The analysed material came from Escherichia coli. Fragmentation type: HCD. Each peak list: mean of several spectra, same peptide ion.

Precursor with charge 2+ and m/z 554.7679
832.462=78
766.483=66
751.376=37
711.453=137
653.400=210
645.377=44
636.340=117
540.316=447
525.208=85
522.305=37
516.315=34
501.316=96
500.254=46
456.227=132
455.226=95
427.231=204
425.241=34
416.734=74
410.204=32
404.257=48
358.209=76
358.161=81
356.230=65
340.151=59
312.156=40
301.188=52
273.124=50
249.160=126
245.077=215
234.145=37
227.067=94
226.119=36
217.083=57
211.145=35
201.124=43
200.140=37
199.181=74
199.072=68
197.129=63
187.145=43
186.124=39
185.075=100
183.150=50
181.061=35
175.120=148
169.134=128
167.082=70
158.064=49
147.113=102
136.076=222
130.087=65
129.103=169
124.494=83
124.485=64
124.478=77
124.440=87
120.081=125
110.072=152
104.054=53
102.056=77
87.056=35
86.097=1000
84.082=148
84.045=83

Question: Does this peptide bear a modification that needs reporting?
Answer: Yes, it bears phosphorylation on S6.

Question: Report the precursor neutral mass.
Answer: Taking the proton mass 1.00728 off the m/z and then multiplying by 2 gives 1107.521 Da.

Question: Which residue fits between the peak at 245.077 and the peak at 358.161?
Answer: The difference is 113.084, which corresponds to leucine or isoleucine (L/I), residue mass 113.084.

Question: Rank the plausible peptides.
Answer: EDLLIS(ph)GPGK, probability 99%

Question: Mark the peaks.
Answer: {"imm. E-H2O": 84.045, "imm. K-NH3": 84.082, "imm. L/I": 86.097, "a(1)": 102.056, "y(1)-H2O": 129.103, "y(1)-NH3": 130.087, "y(1)": 147.113, "y(2)-H2O": 186.124, "a(2)": 217.083, "b(2)-H2O": 227.067, "b(2)": 245.077, "y(3)": 301.188, "b(3)-H2O": 340.151, "b(3)": 358.161, "y(4)": 358.209, "y(5)-H3PO4": 427.231, "y(5)": 525.208, "y(6)-H3PO4": 540.316, "y(7)-H3PO4": 653.400, "y(7)": 751.376, "y(8)-H3PO4": 766.483}